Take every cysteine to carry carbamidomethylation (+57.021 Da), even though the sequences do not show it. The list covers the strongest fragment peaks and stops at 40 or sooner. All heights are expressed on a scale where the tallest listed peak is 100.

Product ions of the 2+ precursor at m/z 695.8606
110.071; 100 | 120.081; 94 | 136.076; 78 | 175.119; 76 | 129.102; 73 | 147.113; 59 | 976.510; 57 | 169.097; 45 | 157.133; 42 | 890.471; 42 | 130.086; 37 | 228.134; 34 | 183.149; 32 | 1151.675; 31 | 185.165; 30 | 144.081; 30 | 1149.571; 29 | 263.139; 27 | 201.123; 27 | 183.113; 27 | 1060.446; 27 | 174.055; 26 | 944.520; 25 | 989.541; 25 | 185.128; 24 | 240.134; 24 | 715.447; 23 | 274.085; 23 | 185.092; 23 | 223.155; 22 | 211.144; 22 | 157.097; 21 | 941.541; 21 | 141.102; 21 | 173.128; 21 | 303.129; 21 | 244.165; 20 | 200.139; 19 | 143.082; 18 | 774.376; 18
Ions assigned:
y1: 175.119
y7: 890.471
y9: 1149.571
y8: 989.541
b2: 143.082
y6-NH3: 774.376
ID: AAVCVVW[Dioxidation]LGVER
Match probability: 0.35
Competing matches: something unlisted 0.65
Neutral mass: 1389.707 Da

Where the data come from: Organisms in this study: Spodoptera frugiperda and Trichoplusia ni. The sample: strain: Sf21; material: cells; extract: tryptic peptides, high pH reversed-phase prefractionated; method: MaxQuant Andromeda peak list, HCD FTMS. The proteins had been digested by trypsin. Peaks come from MaxQuant's processed lists, in which most multiply charged fragments are given as 1+.